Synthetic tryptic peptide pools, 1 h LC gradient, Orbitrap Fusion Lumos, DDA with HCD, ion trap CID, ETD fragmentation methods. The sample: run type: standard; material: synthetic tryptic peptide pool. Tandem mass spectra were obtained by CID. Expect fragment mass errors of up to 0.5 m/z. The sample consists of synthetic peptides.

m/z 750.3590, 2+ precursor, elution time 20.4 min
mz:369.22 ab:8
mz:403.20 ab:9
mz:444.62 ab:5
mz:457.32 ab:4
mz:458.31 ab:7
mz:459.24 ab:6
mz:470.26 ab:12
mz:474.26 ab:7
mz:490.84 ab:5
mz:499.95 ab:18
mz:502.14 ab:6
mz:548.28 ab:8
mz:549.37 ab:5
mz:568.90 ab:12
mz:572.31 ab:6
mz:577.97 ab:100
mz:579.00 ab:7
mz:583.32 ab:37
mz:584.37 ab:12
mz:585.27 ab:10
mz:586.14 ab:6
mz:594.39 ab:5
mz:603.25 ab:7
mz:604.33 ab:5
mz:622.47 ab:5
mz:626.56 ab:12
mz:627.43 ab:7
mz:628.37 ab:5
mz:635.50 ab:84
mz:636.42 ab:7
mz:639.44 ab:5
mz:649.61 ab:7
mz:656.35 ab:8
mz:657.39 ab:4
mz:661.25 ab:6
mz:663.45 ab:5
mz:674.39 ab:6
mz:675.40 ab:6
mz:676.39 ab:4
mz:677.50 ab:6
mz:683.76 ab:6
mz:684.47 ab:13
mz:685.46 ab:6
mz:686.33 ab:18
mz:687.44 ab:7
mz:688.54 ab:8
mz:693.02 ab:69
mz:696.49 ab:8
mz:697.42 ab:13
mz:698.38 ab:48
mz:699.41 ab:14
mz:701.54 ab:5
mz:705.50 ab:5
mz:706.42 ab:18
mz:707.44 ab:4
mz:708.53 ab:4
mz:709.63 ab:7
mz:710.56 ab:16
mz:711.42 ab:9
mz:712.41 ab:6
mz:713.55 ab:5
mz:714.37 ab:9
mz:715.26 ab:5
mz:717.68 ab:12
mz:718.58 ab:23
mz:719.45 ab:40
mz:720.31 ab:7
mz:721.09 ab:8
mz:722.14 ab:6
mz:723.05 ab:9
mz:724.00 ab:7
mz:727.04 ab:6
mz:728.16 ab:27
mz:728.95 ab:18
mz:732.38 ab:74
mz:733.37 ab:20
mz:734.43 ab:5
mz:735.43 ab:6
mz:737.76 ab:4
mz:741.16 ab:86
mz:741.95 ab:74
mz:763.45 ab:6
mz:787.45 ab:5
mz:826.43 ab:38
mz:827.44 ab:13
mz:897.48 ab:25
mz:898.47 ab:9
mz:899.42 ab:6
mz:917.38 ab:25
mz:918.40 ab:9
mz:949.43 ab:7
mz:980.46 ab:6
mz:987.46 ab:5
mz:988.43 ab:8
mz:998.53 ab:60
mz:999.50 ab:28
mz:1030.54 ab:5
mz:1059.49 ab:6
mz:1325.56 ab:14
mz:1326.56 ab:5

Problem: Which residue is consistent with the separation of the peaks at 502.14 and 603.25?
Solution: Delta = 101.11; match: threonine (T) (residue mass 101.05).

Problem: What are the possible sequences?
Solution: DDDGVTAKDLTGHR
Estimated confidence: 0.99

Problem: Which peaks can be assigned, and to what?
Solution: 369.22 [y3], 403.20 [b4], 470.26 [y4], 474.26 [a5], 499.95 [y9^2+], 502.14 [b5], 568.90 [y11-18^2+], 577.97 [y11^2+], 583.32 [y5], 584.37 [y5 isotope], 603.25 [b6], 635.50 [y12^2+], 674.39 [b7], 693.02 [y13^2+], 698.38 [y6], 699.41 [y6 isotope], 741.16 [prec-18^2+], 826.43 [y7], 827.44 [y7 isotope], 897.48 [y8], 898.47 [y8 isotope], 917.38 [b9], 918.40 [b9 isotope], 980.46 [y9-18], 998.53 [y9], 999.50 [y9 isotope], 1030.54 [b10], 1325.56 [b13], 1326.56 [b13 isotope]

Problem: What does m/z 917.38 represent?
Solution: m/z: 917.38 | Ion: b9 | Description: the first 9 residues (DDDGVTAKD), charge 1+